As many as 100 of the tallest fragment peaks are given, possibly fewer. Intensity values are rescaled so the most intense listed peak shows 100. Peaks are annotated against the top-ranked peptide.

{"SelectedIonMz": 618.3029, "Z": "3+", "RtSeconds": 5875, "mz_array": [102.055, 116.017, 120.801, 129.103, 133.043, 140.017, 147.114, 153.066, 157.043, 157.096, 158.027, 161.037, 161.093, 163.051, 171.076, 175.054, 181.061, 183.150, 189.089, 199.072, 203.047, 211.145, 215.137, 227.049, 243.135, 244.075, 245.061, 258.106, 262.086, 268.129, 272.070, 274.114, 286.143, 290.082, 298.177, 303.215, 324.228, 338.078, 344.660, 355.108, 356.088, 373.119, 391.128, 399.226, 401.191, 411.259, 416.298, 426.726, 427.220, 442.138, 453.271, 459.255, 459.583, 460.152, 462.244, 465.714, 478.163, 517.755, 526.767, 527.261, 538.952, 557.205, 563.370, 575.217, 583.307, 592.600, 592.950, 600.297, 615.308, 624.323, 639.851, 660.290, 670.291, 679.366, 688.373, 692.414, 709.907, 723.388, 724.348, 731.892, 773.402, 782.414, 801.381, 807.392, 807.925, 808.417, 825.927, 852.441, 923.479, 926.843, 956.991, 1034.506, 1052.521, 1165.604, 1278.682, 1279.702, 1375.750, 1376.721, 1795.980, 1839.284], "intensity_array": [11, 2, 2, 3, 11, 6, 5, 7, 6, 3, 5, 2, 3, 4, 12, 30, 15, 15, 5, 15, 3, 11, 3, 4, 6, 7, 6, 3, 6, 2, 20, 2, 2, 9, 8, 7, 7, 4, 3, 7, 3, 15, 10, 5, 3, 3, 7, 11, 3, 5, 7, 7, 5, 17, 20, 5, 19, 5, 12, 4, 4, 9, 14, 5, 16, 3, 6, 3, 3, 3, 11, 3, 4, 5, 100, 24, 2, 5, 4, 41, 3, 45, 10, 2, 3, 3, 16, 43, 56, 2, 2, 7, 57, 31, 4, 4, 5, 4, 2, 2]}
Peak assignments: 147.114: y1 +K | 303.215: y2 +R | 416.298: y3 +L | 563.370: y4 +F | 692.414: y5 +E | 852.441: y6 +C[Carbamidomethyl] | 426.726: y6(2+) | 923.479: y7 +A | 462.244: y7(2+) | 1052.521: y8 +E | 526.767: y8(2+) | 1165.604: y9 +L | 583.307: y9(2+) | 1278.682: y10 +L | 639.851: y10(2+) | 1375.750: y11 +P | 688.373: y11(2+) | 731.892: y12(2+) +S | 782.414: y13(2+) +T | 825.927: y14(2+) +S | 203.047: b1 +[Acetyl]-C[Carbamidomethyl] | 290.082: b2 +S | 391.128: b3 +T | 478.163: b4 +S | 575.217: b5 +P | 801.381: b7 +LL | 129.103: y1-H2O | 1034.506: y8-H2O | 517.755: y8-H2O(2+) | 679.366: y11-H2O(2+) | 723.388: y12-NH3(2+) | 773.402: y13-H2O(2+) | 272.070: b2-H2O | 373.119: b3-H2O | 460.152: b4-H2O | 557.205: b5-H2O | 670.291: b6-H2O | 175.054: a1 | 262.086: a2 | 161.093: int ST-CO | 171.076: int ST-H2O | 183.150: int PL-CO | 189.089: int ST | 211.145: int PL | 215.137: int LE-CO | 243.135: int LE | 298.177: int SPL | 324.228: int PLL | 399.226: int TSPL | 411.259: int SPLL | 453.271: int PLLE | 102.055: imm(E) | 133.043: imm(C(cam))
Possible peptides:
1. [Acetyl]-C[Carbamidomethyl]STSPLLEAC[Carbamidomethyl]EFLRK (confidence 99%)
Formula: C79H129N21O26S2 | Error: +0.5 ppm | Backbone bonds with an ion: 14 of 14 | Source protein: Lactotransferrin (LTF, P02788) | Residues: 696-710 | Protein's organism: Homo sapiens | Stretches of unproven order: none

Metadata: Sample: Homo sapiens. The protease used was trypsin. Tandem mass spectra were obtained by HCD.